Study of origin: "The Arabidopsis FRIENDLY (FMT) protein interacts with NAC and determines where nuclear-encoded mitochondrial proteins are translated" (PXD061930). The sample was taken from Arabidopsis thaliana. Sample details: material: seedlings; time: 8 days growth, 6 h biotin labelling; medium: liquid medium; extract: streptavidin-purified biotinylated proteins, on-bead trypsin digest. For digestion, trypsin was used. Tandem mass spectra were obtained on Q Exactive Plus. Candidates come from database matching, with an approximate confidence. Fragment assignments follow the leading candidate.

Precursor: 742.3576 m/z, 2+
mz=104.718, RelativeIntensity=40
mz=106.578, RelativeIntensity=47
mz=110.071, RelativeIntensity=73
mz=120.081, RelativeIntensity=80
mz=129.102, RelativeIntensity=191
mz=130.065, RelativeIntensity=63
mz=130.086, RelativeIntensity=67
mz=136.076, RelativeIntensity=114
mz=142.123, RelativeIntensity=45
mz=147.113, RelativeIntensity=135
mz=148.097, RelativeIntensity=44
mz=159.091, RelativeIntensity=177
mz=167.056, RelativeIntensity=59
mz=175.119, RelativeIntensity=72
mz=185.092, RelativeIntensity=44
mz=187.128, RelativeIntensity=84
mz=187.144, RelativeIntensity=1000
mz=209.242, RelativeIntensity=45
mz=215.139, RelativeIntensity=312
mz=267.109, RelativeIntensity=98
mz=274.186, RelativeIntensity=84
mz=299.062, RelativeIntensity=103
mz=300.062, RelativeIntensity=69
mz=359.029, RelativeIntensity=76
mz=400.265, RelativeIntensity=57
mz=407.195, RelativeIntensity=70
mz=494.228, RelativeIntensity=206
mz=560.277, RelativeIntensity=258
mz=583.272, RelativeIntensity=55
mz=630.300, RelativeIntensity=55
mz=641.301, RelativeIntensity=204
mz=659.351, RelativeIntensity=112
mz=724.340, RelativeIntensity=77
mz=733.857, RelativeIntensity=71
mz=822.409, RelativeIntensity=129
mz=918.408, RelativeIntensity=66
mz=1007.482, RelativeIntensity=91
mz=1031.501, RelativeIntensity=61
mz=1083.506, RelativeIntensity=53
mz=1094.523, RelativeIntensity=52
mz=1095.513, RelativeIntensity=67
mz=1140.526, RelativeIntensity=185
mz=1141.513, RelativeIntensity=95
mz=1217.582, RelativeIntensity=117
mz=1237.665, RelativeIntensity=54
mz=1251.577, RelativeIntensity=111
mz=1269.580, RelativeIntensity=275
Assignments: y1 +K = 147.11, y3 +ME = 407.20, y4 +S = 494.23, y5 +F = 641.30, y9 = 1083.51, y10 +G = 1140.53, y11 +E = 1269.58, b2 +TI = 215.14, y1-H2O = 129.10, y1-NH3 = 130.09, y11-H2O = 1251.58, a2 = 187.14, p-NH3++ = 733.86, immonium F = 120.08
Candidate: TIEGTNQVFSMEK
Reliability: firm, 99%
Other possibilities: n/a
Mods: none
Elemental formula: C63H102N16O23S
Intensity explained: 52%
Neutral mass: 1482.701 Da
Residues the ladder does not order: T1-I2, T5-V8, M11-E12